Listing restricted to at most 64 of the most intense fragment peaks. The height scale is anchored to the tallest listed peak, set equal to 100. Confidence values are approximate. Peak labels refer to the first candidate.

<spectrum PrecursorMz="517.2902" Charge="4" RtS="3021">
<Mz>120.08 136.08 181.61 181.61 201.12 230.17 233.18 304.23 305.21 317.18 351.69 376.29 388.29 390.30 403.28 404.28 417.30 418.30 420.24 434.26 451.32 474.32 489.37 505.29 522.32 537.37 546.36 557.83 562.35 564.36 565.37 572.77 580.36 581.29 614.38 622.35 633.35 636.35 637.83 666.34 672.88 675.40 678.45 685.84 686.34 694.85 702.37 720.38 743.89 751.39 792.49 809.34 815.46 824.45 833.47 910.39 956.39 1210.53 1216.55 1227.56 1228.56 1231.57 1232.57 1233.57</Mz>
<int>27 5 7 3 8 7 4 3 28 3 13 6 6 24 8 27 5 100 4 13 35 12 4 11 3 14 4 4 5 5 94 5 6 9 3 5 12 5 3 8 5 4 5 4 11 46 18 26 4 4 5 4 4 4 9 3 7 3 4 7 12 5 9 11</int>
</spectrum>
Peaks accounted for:
451.32 → y1
580.36 → y2
581.29 → y7++
637.83 → y8++
666.34 → y9++
694.85 → y10++
751.39 → y11++
418.30 → b1
565.37 → b2
678.45 → b3
792.49 → b5
562.35 → y2-H2O
572.77 → y7-NH3++
685.84 → y10-H2O++
686.34 → y10-NH3++
390.30 → a1
537.37 → a2
120.08 → F immonium
305.21 → cleaved tag
Suggested sequence: (tmtpro)-LFIGGLNTETNEK(tmtpro) plus a sodium ion in place of a proton (+21.982 Da), site not determined
ID confidence: 0.90
Neutral mass: 2065.132 Da

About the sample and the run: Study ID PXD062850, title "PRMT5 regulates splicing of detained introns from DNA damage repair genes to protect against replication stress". Species of origin: Homo sapiens. The study asks why Merkel cell carcinoma cells are sensitive to PRMT5 inhibition. Cells were treated with a PRMT5 inhibitor for 4, 8 or 12 days and profiled by multiplexed TMT proteomics, alongside CRISPR screening and transcriptome analysis of detained intron splicing. Conditions of this sample: material: Merkel cell carcinoma cells. Proteolysis was carried out with trypsin. The instrument in this experiment was Orbitrap Eclipse; ions were fragmented by HCD.